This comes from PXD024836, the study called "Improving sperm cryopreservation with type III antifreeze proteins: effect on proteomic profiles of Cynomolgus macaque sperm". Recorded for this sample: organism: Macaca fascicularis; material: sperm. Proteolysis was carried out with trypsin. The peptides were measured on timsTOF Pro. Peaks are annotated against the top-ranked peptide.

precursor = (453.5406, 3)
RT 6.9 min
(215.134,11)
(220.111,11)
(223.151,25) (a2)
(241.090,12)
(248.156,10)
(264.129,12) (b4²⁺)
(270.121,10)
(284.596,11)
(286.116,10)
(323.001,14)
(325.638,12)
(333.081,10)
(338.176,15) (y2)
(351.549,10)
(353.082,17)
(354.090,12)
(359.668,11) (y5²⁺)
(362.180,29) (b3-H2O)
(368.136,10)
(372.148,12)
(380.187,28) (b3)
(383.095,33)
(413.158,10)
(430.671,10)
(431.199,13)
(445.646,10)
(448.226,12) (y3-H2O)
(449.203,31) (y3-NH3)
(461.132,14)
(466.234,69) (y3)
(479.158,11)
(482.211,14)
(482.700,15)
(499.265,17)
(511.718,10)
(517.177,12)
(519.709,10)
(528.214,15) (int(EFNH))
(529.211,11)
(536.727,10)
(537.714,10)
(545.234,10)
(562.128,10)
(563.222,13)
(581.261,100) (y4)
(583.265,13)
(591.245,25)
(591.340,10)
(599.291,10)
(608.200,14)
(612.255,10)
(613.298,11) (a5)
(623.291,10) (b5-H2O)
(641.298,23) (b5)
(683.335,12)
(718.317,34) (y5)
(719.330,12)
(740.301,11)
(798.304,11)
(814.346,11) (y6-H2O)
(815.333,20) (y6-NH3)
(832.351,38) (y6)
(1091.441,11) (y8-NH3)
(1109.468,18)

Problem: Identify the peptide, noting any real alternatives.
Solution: HLEFNHDQYR (secure, 99%)

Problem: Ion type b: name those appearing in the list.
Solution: b3, b4 and b5.

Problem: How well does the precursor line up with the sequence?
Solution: Using the theoretical m/z of 453.5461, one obtains an error of -12.0 ppm.

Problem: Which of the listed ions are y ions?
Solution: y2, y3, y4, y5 and y6.

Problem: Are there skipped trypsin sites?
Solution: The peptide contains none.